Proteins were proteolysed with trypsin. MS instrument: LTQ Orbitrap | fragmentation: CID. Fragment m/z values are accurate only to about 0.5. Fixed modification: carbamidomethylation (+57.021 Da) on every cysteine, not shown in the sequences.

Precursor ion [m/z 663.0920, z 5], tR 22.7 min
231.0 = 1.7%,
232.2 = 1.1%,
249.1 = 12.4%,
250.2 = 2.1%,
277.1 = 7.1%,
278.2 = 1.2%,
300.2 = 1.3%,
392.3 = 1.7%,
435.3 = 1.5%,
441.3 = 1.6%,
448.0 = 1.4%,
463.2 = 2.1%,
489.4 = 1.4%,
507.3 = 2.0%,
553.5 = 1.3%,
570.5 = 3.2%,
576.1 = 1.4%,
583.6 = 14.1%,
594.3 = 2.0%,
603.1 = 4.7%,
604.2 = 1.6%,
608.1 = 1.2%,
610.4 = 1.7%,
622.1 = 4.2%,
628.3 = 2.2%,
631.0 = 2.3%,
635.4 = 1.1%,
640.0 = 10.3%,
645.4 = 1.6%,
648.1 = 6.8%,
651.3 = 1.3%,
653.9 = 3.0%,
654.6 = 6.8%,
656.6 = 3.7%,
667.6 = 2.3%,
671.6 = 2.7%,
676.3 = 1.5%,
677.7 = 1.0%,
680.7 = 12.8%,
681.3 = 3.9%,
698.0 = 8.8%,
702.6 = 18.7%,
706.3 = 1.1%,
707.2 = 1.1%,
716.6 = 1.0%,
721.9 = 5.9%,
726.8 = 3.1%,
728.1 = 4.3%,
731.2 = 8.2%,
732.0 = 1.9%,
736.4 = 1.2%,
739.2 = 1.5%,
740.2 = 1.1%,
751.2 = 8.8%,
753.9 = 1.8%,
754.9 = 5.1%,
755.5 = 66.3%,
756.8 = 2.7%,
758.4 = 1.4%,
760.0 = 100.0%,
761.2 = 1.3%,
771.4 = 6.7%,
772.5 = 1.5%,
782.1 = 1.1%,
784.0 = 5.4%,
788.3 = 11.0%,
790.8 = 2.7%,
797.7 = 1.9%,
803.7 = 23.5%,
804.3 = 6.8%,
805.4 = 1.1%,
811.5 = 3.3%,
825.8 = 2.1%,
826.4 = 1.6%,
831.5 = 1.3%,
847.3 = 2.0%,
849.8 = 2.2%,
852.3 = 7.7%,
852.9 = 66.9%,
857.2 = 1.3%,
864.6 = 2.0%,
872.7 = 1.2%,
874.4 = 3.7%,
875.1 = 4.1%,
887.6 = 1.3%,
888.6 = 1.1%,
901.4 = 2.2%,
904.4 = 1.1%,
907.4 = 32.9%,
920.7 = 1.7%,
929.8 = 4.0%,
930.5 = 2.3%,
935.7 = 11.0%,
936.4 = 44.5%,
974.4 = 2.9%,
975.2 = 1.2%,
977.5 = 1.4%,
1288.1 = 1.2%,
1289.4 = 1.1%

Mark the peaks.
760.0,y(19) 3+
803.7,y(20) 3+
583.6,y(15) 3+
249.1,a(2)
935.7,y(23) 3+ or b(23)-H2O 3+
277.1,b(2)
874.4,y(15) 2+
594.3,b(5)
507.3,b(4)

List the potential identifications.
- YLDDSYFMNYHDPPVIVHSHYNDQEGR - 99%

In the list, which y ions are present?
y15, y19 and y20.

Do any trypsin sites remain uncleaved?
Count: 0.

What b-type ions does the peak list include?
b2, b4 and b5.